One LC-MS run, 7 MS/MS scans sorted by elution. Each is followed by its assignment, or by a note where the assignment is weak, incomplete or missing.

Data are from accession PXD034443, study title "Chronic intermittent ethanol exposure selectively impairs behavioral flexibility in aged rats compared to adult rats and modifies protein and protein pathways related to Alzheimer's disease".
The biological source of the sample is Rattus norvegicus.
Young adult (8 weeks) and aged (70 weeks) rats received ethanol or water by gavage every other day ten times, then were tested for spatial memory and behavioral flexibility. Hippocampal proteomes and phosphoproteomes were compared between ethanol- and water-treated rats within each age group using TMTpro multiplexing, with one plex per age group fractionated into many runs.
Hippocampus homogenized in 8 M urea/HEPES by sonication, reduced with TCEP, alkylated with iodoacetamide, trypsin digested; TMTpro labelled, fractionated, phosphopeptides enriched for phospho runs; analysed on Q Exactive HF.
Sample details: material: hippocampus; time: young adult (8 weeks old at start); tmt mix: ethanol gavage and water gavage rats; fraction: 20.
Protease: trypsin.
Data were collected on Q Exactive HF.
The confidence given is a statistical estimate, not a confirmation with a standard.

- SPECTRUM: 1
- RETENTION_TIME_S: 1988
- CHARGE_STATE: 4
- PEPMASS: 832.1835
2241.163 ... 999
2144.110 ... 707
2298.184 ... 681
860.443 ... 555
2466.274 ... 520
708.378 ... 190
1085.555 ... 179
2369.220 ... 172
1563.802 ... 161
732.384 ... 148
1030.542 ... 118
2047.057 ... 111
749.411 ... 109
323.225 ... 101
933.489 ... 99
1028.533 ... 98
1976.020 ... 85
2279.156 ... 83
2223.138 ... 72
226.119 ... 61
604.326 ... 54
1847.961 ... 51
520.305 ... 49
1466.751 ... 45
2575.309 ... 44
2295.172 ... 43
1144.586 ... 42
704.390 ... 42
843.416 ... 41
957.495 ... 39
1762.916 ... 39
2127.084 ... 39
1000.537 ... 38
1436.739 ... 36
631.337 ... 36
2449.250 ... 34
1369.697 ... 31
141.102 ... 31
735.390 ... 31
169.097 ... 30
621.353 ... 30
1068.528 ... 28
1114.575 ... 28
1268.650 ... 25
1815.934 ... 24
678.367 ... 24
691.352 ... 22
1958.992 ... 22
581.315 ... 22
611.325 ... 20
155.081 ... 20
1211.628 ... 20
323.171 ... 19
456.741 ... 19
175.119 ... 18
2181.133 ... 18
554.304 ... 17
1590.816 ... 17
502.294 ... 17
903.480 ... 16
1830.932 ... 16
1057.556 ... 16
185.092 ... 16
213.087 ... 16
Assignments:
- y1 +R, 175.12
- y5, 554.30
- y6 +G, 611.33
- y7 +P, 708.38
- y9 +PQ, 933.49
- y10 +P, 1030.54
- y12 +GG, 1144.59
- y14 +PQ, 1369.70
- y15 +P, 1466.75
- y16 +P, 1563.80
- y18 +QR, 1847.96
- y19 +Q, 1976.02
- y20 +A, 2047.06
- y21 +P, 2144.11
- y22 +P, 2241.16
- y23 +G, 2298.18
- y24 +A, 2369.22
- y25 +P, 2466.27
- b3 +(tmtpro)-QTS, 621.35
- b4 +Q, 749.41
- b5 +Q(-nh3), 860.44
- b6 +P, 957.50
- b7 +A, 1028.53
- b8 +G, 1085.56
- b14, 1762.92
- y7-NH3, 691.35
- y18-NH3, 1830.93
- y19-NH3, 1958.99
- y21-NH3, 2127.08
- y25-NH3, 2449.25
- b3-NH3, 604.33
- b4-NH3, 732.38
- b5-NH3, 843.42
- b8-NH3, 1068.53
- b20-NH3, 2279.16
- a7, 1000.54
- a8, 1057.56
- int PA-CO, 141.10
- int GP, 155.08
- int PA, 169.10
- int PQ, 226.12
- int PPQ, 323.17
- int PAQQR, 581.32
- int PPAQQR, 678.37
Suggested sequence: (tmtpro)-QTSQQ(-nh3)PAGPPAQQRPPPQGGPPQPGPGPQR
Estimated confidence: 60%
Other possibilities: (tmtpro)-QTSQ(-nh3)QPAGPPAQQRPPPQGGPPQPGPGPQR, probability 10%; other, probability 30%
Precursor neutral mass: 3324.705 Da

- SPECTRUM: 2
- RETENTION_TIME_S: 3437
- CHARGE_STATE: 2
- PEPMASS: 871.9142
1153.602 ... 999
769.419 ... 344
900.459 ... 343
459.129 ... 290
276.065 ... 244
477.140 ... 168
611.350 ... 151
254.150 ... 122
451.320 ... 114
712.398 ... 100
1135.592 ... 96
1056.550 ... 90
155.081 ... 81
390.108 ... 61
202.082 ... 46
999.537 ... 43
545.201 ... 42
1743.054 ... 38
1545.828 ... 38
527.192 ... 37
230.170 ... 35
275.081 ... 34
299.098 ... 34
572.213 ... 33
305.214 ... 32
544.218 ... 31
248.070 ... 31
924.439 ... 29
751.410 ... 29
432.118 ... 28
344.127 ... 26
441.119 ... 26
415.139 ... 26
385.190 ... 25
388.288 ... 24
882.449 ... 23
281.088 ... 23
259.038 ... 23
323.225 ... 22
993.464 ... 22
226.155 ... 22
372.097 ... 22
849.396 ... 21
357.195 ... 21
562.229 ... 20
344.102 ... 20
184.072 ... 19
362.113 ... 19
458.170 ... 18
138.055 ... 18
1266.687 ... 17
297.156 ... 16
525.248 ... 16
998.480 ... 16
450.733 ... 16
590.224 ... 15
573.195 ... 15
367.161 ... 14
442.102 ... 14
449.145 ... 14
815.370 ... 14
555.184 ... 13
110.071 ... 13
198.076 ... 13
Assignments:
- y1 +K(tmtpro), 451.32
- y2 +C(cam), 611.35
- y3 +T, 712.40
- y4 +G, 769.42
- y5 +M, 900.46
- y6 +V, 999.54
- y7 +G, 1056.55
- y8 +P, 1153.60
- y9 +L, 1266.69
- b2 +DC(cam), 276.07
- b3 +N, 390.11
- b4 +S, 477.14
- b5 +L, 590.22
- y4-H2O, 751.41
- y5-H2O, 882.45
- y8-H2O, 1135.59
- b3-H2O, 372.10
- b4-H2O, 459.13
- b5-H2O, 572.21
- b5-NH3, 573.20
- a2, 248.07
- a3, 362.11
- a4, 449.15
- a5, 562.23
- int PG, 155.08
- int NS-H2O, 184.07
- int NS, 202.08
- int PGV, 254.15
- int C(cam)N, 275.08
- int PGVM, 385.19
- whole tag, 305.21
Suggested sequence: DC(cam)NSLPGVMGTC(cam)K(tmtpro)
Estimated confidence: 99%
Mass error: +0.9 ppm | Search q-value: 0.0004 | Precursor neutral mass: 1741.814 Da

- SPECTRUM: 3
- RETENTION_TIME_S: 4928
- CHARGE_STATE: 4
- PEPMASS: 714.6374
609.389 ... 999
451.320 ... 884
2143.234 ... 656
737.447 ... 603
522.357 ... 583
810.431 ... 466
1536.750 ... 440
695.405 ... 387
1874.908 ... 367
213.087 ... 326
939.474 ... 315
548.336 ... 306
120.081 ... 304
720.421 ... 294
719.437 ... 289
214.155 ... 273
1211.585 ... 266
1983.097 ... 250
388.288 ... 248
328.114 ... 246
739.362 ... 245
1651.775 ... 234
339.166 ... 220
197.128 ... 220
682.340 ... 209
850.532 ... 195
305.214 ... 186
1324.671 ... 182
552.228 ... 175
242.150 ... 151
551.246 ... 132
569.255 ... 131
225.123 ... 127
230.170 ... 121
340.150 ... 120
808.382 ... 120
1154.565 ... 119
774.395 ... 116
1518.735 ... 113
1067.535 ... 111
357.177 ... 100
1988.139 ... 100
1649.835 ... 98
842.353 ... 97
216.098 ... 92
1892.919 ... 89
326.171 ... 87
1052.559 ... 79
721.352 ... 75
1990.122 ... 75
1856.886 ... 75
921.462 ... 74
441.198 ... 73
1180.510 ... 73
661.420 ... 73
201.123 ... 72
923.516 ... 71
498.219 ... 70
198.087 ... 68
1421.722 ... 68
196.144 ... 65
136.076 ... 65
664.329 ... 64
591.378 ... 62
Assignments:
- y1 +K(tmtpro), 451.32
- y2 +A, 522.36
- y3 +S, 609.39
- y4 +Q, 737.45
- y5 +L, 850.53
- b2 +QI, 242.15
- b3 +D, 357.18
- b5 +PD, 569.26
- b6 +L, 682.34
- b7 +G, 739.36
- b14, 1892.92
- y3-H2O, 591.38
- y4-H2O, 719.44
- y4-NH3, 720.42
- b2-NH3, 225.12
- b3-H2O, 339.17
- b3-NH3, 340.15
- b5-H2O, 551.25
- b5-NH3, 552.23
- b6-H2O, 664.33
- b7-H2O, 721.35
- b8-H2O, 808.38
- b11-H2O, 1180.51
- b14-H2O, 1874.91
- a2, 214.16
- int SQ-H2O, 198.09
- int DP, 213.09
- int SQ, 216.10
- int IDP, 326.17
- int DPD, 328.11
- int IDPD, 441.20
- int K(tmtpro)D, 548.34
- int K(tmtpro)DL, 661.42
- int DFK(tmtpro), 695.41
- int DFK(tmtpro)D, 810.43
- immonium F, 120.08
- whole tag, 305.21
Suggested sequence: QIDPDLGSQEDFK(tmtpro)DLLQSAK(tmtpro)
Estimated confidence: 99%
Mass error: -0.2 ppm | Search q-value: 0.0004 | Precursor neutral mass: 2854.520 Da

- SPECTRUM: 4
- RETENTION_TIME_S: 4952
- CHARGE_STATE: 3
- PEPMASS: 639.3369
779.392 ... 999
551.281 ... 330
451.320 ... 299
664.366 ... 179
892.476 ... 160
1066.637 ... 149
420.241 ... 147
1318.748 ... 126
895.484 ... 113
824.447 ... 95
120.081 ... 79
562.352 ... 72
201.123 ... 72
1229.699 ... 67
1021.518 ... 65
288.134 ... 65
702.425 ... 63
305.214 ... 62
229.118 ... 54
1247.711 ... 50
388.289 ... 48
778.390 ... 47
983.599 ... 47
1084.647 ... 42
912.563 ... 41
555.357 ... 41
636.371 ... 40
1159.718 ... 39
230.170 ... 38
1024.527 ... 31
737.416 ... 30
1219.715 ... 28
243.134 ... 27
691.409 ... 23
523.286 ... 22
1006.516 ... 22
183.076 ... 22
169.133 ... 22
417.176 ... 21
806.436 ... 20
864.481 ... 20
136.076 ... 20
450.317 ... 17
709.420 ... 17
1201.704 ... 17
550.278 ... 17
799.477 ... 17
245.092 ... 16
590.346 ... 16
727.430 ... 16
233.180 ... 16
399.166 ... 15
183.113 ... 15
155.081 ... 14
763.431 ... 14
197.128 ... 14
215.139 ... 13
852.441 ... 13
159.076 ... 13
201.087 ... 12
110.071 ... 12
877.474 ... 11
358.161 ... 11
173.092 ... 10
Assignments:
- y1 +K(tmtpro), 451.32
- y3 +FE, 727.43
- y4 +N(-nh3), 824.45
- y5 +A, 895.48
- y6 +E, 1024.53
- b1 +(tmtpro)-D, 420.24
- b2 +M, 551.28
- b3 +I, 664.37
- b4 +D, 779.39
- b5 +L, 892.48
- b6 +E, 1021.52
- y2-H2O, 562.35
- y3-H2O, 709.42
- y4-H2O, 806.44
- y5-H2O, 877.47
- y6-H2O, 1006.52
- a2, 523.29
- a3, 636.37
- a5, 864.48
- int EA-CO, 173.09
- int EA-H2O, 183.08
- int EA, 201.09
- int ID-CO, 201.12
- int LE-CO, 215.14
- int ID, 229.12
- int LE, 243.13
- int N(-nh3)F, 245.09
- int DLE, 358.16
- immonium F, 120.08
- whole tag, 305.21
Suggested sequence: (tmtpro)-DMIDLEAN(-nh3)FEK(tmtpro)
Estimated confidence: 75%
Other possibilities: other, probability 25%
Precursor neutral mass: 1914.989 Da

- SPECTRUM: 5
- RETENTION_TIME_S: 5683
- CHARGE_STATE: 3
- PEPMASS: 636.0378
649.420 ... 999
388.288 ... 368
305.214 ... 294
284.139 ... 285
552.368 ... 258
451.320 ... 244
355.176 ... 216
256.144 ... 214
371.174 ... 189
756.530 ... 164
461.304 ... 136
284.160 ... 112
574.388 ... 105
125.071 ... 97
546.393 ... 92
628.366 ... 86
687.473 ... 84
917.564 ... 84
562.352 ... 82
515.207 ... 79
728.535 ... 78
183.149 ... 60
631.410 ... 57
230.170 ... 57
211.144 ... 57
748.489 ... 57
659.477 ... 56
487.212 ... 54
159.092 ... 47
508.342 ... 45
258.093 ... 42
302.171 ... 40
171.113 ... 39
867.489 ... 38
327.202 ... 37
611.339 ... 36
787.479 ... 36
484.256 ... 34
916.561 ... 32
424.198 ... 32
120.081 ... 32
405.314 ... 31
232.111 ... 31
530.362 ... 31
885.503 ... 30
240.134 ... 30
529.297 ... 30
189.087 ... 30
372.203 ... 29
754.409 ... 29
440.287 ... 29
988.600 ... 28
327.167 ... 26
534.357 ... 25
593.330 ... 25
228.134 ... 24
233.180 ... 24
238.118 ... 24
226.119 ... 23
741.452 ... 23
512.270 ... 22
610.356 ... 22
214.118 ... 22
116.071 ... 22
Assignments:
- y1 +K(tmtpro), 451.32
- y2 +T, 552.37
- y3 +P, 649.42
- y4 +V, 748.49
- b2 +ST, 189.09
- b3 +L, 302.17
- b5 +LN, 529.30
- b6 +V, 628.37
- b7 +L, 741.45
- b9 +SG, 885.50
- y2-H2O, 534.36
- y3-H2O, 631.41
- b3-H2O, 284.16
- b5-NH3, 512.27
- b6-H2O, 610.36
- b6-NH3, 611.34
- b9-H2O, 867.49
- int LNV, 327.20
- int LLNV, 440.29
- whole tag, 305.21
Suggested sequence: STLLNVLSGLC(cam)VPTK(tmtpro)
Estimated confidence: 99%
Mass error: -0.7 ppm | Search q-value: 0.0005 | Precursor neutral mass: 1905.092 Da

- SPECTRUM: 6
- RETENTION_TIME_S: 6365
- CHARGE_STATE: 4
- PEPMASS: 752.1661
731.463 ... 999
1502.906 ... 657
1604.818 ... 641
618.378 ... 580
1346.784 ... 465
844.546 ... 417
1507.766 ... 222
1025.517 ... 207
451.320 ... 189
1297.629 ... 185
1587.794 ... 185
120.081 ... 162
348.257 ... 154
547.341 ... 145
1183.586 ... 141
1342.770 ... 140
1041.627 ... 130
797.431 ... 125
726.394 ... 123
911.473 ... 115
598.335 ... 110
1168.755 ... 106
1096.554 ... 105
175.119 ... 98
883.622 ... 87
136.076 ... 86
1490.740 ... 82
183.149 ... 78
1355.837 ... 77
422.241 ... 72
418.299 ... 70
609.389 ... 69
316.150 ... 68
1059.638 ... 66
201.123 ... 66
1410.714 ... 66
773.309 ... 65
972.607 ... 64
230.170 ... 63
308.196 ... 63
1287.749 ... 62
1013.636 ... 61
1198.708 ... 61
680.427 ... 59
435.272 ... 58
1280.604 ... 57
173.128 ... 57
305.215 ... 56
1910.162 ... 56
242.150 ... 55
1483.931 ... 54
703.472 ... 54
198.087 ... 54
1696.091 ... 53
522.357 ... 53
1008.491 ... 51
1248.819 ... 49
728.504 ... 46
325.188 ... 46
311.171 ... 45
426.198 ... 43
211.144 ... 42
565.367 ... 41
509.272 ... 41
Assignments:
- y1 +R, 175.12
- y3 +FL, 435.27
- y4 +Y, 598.34
- y5 +Q, 726.39
- y6 +A, 797.43
- y7 +N, 911.47
- y8 +N, 1025.52
- y9 +A, 1096.55
- y10 +S, 1183.59
- y11 +N, 1297.63
- y12 +L, 1410.71
- y13 +P, 1507.77
- y14 +P, 1604.82
- b1 +(tmtpro)-L, 418.30
- b2 +E, 547.34
- b3 +A, 618.38
- b4 +L, 731.46
- b5 +L, 844.55
- b6 +Q, 972.61
- b7 +S, 1059.64
- b9 +ID, 1287.75
- y8-NH3, 1008.49
- y11-NH3, 1280.60
- y13-NH3, 1490.74
- y14-NH3, 1587.79
- b7-H2O, 1041.63
- a4, 703.47
- int SI-CO, 173.13
- int LP-CO, 183.15
- int SI, 201.12
- int LP, 211.14
- int LQ, 242.15
- int LPP, 308.20
- int SID, 316.15
- int PLN, 325.19
- int PPLN, 422.24
- int PPLNS, 509.27
- immonium F, 120.08
- immonium Y, 136.08
- whole tag, 305.22
Suggested sequence: (tmtpro)-LEALLQSIDLPPLNSANNAQYFLR with an M+1 precursor
Estimated confidence: 99%
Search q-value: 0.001 | Precursor neutral mass: 3004.635 Da (M+1 peak)

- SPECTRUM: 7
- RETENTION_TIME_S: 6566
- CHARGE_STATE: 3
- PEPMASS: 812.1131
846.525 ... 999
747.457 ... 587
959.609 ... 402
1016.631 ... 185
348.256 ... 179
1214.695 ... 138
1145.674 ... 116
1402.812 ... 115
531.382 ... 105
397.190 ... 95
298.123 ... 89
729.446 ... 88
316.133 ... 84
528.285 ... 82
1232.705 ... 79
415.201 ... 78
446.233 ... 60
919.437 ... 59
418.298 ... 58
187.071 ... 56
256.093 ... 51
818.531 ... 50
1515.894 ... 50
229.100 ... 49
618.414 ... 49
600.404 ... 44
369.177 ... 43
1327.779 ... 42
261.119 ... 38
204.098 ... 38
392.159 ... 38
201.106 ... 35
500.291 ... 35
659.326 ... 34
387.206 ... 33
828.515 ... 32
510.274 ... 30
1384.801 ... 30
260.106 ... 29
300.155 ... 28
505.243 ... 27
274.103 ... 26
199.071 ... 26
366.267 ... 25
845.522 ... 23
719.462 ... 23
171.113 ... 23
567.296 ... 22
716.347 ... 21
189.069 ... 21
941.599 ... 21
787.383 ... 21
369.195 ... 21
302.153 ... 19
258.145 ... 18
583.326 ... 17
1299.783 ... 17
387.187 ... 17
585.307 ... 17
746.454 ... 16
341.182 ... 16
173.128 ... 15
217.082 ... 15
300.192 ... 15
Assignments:
- y2 +AN, 204.10
- y3 +G, 261.12
- y4 +M, 392.16
- y5 +L, 505.24
- y9, 919.44
- b1 +(tmtpro)-L, 418.30
- b2 +I, 531.38
- b3 +S, 618.41
- b4 +E, 747.46
- b5 +V, 846.53
- b6 +I, 959.61
- b7 +G, 1016.63
- b8 +E, 1145.67
- b9 +S, 1232.71
- b11 +LG, 1402.81
- b12 +I, 1515.89
- y2-NH3, 187.07
- b3-H2O, 600.40
- b4-H2O, 729.45
- b5-H2O, 828.52
- b6-H2O, 941.60
- b9-H2O, 1214.70
- b10-H2O, 1327.78
- b11-H2O, 1384.80
- a4, 719.46
- a5, 818.53
- int IG, 171.11
- int MG, 189.07
- int SE-H2O, 199.07
- int PM-CO, 201.11
- int SE, 217.08
- int PM, 229.10
- int GES-H2O, 256.09
- int SLG, 258.15
- int MGA, 260.11
- int GES, 274.10
- int PMS-H2O, 298.12
- int IGE, 300.16
- int SVL, 300.19
- int LMG, 302.15
- int PMS, 316.13
- int IGES, 387.19
- int PMSV, 415.20
- int PMSVL, 528.29
- int PMSVLM, 659.33
Suggested sequence: (tmtpro)-LISEVIGESLGIPMSVLMGAN
Estimated confidence: 99%
Mass error: -0.4 ppm | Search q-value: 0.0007 | Precursor neutral mass: 2433.317 Da